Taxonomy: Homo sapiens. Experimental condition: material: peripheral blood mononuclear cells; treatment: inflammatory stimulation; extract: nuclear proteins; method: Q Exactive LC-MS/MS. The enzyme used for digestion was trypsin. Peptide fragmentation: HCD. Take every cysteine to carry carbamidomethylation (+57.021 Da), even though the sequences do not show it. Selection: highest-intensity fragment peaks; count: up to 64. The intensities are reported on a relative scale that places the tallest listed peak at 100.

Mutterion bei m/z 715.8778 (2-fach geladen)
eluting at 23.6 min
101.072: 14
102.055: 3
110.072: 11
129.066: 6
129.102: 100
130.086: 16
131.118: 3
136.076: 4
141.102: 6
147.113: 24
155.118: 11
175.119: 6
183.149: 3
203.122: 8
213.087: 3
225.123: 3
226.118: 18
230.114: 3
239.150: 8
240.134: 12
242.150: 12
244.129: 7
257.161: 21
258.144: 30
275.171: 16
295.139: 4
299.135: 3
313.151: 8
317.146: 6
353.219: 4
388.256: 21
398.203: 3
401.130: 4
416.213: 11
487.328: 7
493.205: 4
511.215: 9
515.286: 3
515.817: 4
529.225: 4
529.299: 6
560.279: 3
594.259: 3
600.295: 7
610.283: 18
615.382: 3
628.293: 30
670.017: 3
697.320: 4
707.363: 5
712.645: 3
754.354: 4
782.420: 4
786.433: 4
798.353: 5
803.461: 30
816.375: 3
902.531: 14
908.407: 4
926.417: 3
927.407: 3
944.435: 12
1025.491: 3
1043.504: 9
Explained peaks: 147.113 -> y1, 275.171 -> y2, 388.256 -> y3, 487.328 -> y4, 615.382 -> y5, 803.461 -> y7, 902.531 -> y8, 515.817 -> y9^2+, 401.130 -> b4, 529.225 -> b5, 628.293 -> b6, 816.375 -> b8, 944.435 -> b9, 1043.504 -> b10, 129.102 -> y1-H2O, 130.086 -> y1-NH3, 257.161 -> y2-H2O, 258.144 -> y2-NH3, 786.433 -> y7-NH3, 511.215 -> b5-H2O, 610.283 -> b6-H2O, 697.320 -> b7-H2O, 926.417 -> b9-H2O, 927.407 -> b9-NH3, 1025.491 -> b10-H2O, 600.295 -> a6, 707.363 -> p-NH3^2+, 230.114 -> internal TQ, 242.150 -> internal LQ, 244.129 -> internal DK, 299.135 -> internal STQ-H2O, 317.146 -> internal STQ, 416.213 -> internal VSTQ, 101.072 -> Imm-Q
Leading candidate: (pyro)-QSSDKVSTQVLQK (high)
Modifications: cyclisation to pyroglutamate on the N-terminus
Chemical formula: C60H103N17O23
Monoisotopic mass: 1429.7413 Da
Precursor mass error: -0.2 ppm
Share of listed intensity explained: 73%
Bonds covered: 8 of 12
From protein: Dedicator of cytokinesis protein 8 (DOCK8, Q8NF50)
Position in protein: 1344-1356